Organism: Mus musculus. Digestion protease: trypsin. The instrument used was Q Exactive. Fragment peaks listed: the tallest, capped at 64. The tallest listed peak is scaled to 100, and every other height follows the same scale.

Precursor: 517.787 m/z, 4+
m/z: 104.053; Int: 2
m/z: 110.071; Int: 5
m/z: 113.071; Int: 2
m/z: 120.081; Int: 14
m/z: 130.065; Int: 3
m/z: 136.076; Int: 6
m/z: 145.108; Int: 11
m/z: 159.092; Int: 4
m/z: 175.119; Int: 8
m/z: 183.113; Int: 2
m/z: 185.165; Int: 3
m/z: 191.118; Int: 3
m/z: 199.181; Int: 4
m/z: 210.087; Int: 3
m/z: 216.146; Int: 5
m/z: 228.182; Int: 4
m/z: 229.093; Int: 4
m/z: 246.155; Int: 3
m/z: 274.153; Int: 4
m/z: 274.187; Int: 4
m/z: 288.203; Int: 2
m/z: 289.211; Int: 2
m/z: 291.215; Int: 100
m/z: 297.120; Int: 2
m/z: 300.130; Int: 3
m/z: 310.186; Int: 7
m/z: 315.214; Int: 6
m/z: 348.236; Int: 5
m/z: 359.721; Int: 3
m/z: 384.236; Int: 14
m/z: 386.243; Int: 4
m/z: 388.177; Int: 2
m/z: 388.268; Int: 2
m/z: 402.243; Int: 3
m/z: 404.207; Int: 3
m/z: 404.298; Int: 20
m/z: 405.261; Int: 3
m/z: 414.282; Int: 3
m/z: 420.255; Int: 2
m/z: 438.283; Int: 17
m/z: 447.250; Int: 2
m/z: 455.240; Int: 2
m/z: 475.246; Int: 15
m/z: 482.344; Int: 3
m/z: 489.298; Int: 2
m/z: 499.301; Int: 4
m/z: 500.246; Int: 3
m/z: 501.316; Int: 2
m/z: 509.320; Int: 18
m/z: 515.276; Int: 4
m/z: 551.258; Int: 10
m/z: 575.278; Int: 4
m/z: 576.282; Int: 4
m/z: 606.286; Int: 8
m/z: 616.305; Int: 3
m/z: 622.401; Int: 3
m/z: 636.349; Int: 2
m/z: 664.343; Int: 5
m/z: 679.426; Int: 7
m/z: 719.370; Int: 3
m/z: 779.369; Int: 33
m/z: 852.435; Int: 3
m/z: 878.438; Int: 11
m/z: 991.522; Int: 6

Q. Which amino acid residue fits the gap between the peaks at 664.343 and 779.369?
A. The gap equals 115.026 and corresponds to aspartate (D), which has a residue mass of 115.027.

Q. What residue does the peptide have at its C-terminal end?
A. That is lysine (K).

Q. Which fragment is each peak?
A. [(120.081, "F immonium"), (136.076, "Y immonium"), (145.108, "cleaved tag"), (229.093, "NN internal"), (246.155, "a1"), (274.153, "b1"), (274.187, "y1-NH3"), (291.215, "y1"), (300.130, "NNA internal"), (438.283, "y2"), (509.320, "y3"), (551.258, "b4"), (622.401, "y4"), (636.349, "a5"), (664.343, "b5"), (679.426, "y5"), (779.369, "b6"), (878.438, "b7"), (991.522, "b8")]

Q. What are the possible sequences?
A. (itraq4)-EYGGLDVLVNNAGIAFK(itraq4) - confident

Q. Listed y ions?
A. y1, y2, y3, y4 and y5.